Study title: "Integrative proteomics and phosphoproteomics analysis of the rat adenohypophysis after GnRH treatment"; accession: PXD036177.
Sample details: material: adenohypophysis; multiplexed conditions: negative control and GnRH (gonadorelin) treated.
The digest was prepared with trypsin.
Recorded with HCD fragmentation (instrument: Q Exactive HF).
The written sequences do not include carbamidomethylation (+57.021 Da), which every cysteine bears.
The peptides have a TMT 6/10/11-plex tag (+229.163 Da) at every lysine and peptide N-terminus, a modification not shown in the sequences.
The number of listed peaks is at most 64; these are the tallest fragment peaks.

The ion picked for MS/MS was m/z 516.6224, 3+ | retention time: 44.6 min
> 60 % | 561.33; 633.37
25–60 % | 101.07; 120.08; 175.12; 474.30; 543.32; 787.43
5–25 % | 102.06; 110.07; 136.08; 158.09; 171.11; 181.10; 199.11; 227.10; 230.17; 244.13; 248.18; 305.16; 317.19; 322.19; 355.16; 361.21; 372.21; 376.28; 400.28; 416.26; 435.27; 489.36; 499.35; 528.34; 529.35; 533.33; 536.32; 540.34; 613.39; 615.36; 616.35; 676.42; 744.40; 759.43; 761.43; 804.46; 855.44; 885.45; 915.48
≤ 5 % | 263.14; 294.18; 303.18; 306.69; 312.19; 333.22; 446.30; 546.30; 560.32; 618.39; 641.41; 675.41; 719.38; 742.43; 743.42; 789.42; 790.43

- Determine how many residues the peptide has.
  Number of residues: 11.

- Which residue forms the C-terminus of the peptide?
  R = arginine.

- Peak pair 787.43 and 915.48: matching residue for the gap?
  The interval measures 128.05 and matches glutamine (Q), residue mass 128.06.

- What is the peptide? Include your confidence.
  * MLSPEQPTIFR (confidence 99%)

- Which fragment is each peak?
  - 175.12: y(1)
- 322.19: y(2)
- 435.27: y(3)
- 536.32: y(4)
- 633.37: y(5)
- 317.19: y(5)(2+)
- 761.43: y(6)
- 361.21: b(1)
- 474.30: b(2)
- 561.33: b(3)
- 787.43: b(5)
- 915.48: b(6)
- 158.09: y(1)-NH3
- 305.16: y(2)-NH3
- 615.36: y(5)-H2O
- 616.35: y(5)-NH3
- 743.42: y(6)-H2O
- 744.40: y(6)-NH3
- 372.21: y(6)-H2O(2+)
- 543.32: b(3)-H2O
- 333.22: a(1)
- 446.30: a(2)
- 533.33: a(3)
- 759.43: a(5)
- 171.11: PT-CO internal
- 181.10: PT-H2O internal
- 199.11: PT internal
- 227.10: PE internal
- 294.18: PTI-H2O internal
- 312.19: PTI internal
- 355.16: PEQ internal
- 101.07: immonium Q
- 102.06: immonium E
- 120.08: immonium F
- 230.17: cleaved tag

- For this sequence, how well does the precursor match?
  We calculate m/z 516.6200, so the error is +4.7 ppm.

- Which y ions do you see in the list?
  y1, y2, y3, y4, y5 and y6.